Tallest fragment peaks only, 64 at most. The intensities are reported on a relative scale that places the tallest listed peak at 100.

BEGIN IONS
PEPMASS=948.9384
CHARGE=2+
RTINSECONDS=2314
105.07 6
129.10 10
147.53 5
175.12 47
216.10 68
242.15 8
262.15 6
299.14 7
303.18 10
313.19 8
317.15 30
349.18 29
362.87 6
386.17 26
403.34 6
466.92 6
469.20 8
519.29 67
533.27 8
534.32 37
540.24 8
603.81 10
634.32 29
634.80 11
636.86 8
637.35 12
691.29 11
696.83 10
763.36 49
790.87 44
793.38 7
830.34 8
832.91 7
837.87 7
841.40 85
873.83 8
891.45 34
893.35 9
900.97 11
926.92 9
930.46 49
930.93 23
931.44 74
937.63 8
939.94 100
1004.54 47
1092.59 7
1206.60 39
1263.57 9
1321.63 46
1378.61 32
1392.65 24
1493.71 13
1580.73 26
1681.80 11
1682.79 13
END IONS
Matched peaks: 175.12 (y(1)) | 262.15 (y(2)) | 349.18 (y(3)) | 519.29 (y(5)) | 634.32 (y(6)) | 763.36 (y(7)) | 891.45 (y(8)) | 1004.54 (y(9)) | 1206.60 (y(11)) | 603.81 (y(11)^2+) | 1321.63 (y(12)) | 1392.65 (y(13)) | 696.83 (y(13)^2+) | 1493.71 (y(14)) | 1580.73 (y(15)) | 790.87 (y(15)^2+) | 1681.80 (y(16)) | 841.40 (y(16)^2+) | 216.10 (b(2)) | 317.15 (b(3)) | 691.29 (b(7)) | 893.35 (b(9)) | 1263.57 (b(12)) | 1378.61 (b(13)) | 299.14 (b(3)-18) | 386.17 (b(4)-18) | 939.94 (precursor-18^2+)
Shortlist: {"SQTSTADSDLKEDGISSR": 0.99}
Elemental formula: C74H125N23O35; Calculated monoisotopic mass: 1895.8708 Da; Mass error: -4.5 ppm; Matched intensity: 70%; Bonds covered: 14 of 17; Observed mass: 1895.862 Da

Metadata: Species sampled: Homo sapiens. Recorded for this sample: material: cultured breast cancer cells. Peptides were produced with trypsin as the protease. Ions fragmented via HCD.